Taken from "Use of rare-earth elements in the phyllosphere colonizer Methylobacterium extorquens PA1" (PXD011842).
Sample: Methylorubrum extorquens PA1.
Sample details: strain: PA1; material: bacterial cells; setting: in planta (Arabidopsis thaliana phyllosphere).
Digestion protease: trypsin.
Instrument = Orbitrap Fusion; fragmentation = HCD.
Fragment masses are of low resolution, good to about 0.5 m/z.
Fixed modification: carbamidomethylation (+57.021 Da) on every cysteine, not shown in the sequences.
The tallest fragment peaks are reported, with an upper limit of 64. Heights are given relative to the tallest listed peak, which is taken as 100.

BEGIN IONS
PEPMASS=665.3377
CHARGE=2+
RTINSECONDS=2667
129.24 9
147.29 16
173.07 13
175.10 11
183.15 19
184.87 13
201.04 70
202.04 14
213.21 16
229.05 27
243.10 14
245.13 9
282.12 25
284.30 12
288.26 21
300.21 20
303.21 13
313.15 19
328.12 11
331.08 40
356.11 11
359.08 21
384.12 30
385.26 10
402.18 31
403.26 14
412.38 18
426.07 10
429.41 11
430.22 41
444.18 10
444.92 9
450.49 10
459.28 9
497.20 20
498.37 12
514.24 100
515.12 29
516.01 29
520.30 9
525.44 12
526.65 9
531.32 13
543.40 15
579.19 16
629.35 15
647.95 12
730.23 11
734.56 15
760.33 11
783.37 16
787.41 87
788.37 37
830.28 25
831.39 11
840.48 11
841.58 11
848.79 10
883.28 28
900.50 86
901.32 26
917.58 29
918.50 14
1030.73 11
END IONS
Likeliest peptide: AGSDVIGTDPEIR
Confidence: 99%
Monoisotopic mass: 1328.6572 Da
Cleavages seen: 7 of 12
Measured neutral mass: 1328.661 Da
Fragment matches: y1+ at 175.10, y2+ at 288.26, a4+ at 303.21, b4-H2O+ at 313.15, b4+ at 331.08, a5+ at 402.18, b5+ at 430.22, y4+ at 514.24, y4+ 13C at 515.12, b6+ at 543.40, y5+ at 629.35, y7+ at 787.41, y7+ 13C at 788.37, y8+ at 900.50, y8+ 13C at 901.32